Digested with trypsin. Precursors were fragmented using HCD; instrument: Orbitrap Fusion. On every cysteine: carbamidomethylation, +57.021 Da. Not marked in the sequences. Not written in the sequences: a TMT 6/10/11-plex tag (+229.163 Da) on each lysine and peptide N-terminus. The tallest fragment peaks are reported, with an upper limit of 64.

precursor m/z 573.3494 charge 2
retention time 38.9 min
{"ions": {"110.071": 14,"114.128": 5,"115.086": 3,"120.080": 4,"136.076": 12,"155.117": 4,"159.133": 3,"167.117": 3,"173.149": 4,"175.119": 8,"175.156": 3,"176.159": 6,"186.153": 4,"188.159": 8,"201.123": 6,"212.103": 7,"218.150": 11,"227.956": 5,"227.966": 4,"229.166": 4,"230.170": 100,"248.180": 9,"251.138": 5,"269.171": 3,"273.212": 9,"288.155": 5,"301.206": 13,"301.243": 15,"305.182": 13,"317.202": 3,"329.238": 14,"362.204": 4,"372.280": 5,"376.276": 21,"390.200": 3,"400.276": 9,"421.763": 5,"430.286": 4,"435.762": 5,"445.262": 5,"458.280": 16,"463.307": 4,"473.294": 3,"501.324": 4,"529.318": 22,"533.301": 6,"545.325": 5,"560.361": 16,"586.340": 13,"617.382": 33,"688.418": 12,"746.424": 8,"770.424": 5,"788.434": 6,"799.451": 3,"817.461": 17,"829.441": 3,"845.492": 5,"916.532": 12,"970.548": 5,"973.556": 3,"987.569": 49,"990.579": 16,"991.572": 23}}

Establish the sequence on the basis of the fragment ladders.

A neutral mass of 1144.684 Da follows from the precursor at m/z 573.3494 with charge 2+.

We read the y series from the C-terminus, starting from water plus a proton (19.018):
y1 376.276: +357.258 = K(+229.16)
y2 463.307: +87.031 = S
y3 560.361: +97.054 = P
y4 617.382: +57.021 = G
y5 688.418: +71.036 = A
y6 817.461: +129.043 = E
Final y -> MH+: 328.23 = V with the terminal +229.16

The b ions, taken from the N-terminus, build up from a proton (1.007):
b1 329.238: +328.231 = V with the terminal +229.16
b2 458.280: +129.042 = E
b3 529.318: +71.038 = A
b4 586.340: +57.022 = G
b6 770.424: +184.084 = a gap that fits P + S (order open)
MH+ minus water minus the last b ion: 357.26 = K(+229.16)

Peptide matched to the spectrum: VEAGPSK, computed mass 1144.686 Da.

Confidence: confident
Assignments: intact tag (230.170) | a(1)+ (301.243) | b(1)+ (329.238) | y(1)+ (376.276) | a(2)+ (430.286) | b(2)+ (458.280) | y(2)+ (463.307) | a(3)+ (501.324) | b(3)+ (529.318) | y(3)+ (560.361) | b(4)+ (586.340) | y(4)+ (617.382) | y(5)+ (688.418) | b(6)+ (770.424) | y(6)-H2O+ (799.451) | y(6)+ (817.461)